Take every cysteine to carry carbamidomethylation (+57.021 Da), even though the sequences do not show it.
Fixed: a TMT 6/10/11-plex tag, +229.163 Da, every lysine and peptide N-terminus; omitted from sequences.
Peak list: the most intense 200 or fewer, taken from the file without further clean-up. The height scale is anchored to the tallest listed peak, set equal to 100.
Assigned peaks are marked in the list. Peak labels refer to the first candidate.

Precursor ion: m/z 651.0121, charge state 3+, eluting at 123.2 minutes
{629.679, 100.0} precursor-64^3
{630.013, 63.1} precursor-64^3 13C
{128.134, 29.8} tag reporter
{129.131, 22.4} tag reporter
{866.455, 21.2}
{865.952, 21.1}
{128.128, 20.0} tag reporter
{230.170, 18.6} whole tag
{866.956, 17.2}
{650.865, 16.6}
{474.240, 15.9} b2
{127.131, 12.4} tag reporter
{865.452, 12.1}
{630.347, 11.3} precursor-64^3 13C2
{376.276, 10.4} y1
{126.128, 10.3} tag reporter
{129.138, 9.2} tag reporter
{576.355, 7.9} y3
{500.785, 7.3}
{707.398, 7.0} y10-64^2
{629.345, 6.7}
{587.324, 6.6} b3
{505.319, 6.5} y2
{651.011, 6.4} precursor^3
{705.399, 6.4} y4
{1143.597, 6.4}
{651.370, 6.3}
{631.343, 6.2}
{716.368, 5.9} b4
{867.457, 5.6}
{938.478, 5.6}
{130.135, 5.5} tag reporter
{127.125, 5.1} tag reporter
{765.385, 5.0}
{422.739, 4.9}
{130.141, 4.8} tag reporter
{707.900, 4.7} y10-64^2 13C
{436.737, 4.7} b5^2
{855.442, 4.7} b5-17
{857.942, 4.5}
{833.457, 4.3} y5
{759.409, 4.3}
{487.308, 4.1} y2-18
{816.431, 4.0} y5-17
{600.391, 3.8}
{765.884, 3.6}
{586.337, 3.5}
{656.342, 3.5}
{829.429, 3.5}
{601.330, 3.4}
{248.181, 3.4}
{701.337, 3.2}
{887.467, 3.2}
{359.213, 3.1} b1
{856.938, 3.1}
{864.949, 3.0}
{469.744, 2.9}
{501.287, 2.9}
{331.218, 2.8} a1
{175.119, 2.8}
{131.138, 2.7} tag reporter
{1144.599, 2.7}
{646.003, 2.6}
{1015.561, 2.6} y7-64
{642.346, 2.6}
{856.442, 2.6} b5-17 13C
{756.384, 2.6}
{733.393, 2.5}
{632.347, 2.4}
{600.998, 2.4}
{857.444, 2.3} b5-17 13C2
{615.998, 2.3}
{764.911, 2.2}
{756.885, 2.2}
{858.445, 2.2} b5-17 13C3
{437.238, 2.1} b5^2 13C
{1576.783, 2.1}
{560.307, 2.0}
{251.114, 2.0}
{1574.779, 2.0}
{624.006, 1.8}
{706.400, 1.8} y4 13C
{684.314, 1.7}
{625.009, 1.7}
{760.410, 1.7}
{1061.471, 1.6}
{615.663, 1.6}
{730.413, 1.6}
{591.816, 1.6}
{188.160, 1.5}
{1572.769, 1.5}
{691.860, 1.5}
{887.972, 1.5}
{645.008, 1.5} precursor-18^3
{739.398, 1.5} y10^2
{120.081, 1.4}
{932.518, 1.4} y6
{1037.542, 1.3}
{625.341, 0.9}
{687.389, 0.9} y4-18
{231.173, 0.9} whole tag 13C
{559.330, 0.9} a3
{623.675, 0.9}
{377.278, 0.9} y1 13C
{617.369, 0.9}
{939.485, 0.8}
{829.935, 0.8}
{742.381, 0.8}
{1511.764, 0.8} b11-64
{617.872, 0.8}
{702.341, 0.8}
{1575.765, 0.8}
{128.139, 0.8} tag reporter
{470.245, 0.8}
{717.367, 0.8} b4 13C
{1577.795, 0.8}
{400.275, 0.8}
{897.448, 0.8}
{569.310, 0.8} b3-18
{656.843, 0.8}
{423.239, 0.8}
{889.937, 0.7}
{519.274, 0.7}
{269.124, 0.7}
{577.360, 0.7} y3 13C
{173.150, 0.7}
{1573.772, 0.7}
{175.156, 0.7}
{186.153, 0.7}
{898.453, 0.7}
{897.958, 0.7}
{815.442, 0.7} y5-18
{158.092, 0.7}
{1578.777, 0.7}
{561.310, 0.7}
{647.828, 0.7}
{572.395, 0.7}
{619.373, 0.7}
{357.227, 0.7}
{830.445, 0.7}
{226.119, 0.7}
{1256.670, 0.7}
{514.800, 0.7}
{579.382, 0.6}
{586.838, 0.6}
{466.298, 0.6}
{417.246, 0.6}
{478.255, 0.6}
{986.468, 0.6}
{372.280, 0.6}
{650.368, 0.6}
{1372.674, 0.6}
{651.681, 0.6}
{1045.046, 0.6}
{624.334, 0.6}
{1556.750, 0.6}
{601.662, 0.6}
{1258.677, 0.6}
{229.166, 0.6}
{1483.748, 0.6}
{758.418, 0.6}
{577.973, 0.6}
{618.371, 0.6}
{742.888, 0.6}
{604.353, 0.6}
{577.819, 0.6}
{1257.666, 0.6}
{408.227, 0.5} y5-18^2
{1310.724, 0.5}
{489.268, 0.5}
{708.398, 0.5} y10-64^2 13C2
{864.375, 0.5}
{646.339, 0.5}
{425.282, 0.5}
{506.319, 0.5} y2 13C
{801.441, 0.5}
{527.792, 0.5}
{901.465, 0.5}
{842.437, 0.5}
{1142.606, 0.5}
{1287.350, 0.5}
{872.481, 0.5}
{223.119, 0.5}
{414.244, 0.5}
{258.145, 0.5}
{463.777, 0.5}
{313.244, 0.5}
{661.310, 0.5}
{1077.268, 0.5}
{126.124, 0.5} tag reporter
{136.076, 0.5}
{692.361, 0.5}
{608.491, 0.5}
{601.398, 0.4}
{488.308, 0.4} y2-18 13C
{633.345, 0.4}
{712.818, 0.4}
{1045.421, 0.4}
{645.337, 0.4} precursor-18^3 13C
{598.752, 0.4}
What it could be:
#1 EDIERM(ox)VQEAEK (prob. 0.99)
Mods: oxidation on M6
Calculated mass: 1950.0134 Da
Precursor error: +0.6 ppm
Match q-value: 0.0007
Protein: Heat shock cognate 71 kDa protein (HSPA8, P11142)
Taxon: Homo sapiens

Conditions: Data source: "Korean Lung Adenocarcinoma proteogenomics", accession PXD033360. Species of origin: Homo sapiens. Sample details: material: lung tissue; clinical group: never-smoker lung adenocarcinoma without EGFR or ALK alteration; extract: tryptic peptides, high-pH reversed-phase fraction, global proteome; fraction: 9. Proteins were cut into peptides with trypsin. These are HCD spectra acquired on Q Exactive.